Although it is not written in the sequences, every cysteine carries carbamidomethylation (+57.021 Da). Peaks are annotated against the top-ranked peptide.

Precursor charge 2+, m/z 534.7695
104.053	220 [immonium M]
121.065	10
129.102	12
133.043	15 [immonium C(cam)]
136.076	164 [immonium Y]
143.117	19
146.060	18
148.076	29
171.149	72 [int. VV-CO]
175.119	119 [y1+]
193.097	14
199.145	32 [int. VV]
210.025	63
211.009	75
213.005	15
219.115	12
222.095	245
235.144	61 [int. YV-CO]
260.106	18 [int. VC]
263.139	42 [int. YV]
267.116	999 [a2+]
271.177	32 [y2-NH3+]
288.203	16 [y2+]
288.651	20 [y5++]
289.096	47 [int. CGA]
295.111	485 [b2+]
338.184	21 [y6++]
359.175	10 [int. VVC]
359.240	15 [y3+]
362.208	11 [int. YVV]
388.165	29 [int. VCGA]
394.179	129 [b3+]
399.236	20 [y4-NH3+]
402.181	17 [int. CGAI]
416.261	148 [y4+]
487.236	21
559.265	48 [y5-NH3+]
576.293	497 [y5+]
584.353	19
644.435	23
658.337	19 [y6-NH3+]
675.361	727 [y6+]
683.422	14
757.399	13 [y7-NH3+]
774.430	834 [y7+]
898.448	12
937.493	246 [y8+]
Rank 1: MYVVCGAIR
Probability correct: 99%
Mods: only the fixed ones; Formula: C46H77N13O12S2; Share of listed intensity explained: 90%; Bonds covered: 8 of 8; Neutral mass: 1067.524 Da

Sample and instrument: Digested with trypsin. Spectra from Q Exactive, fragmentation method HCD.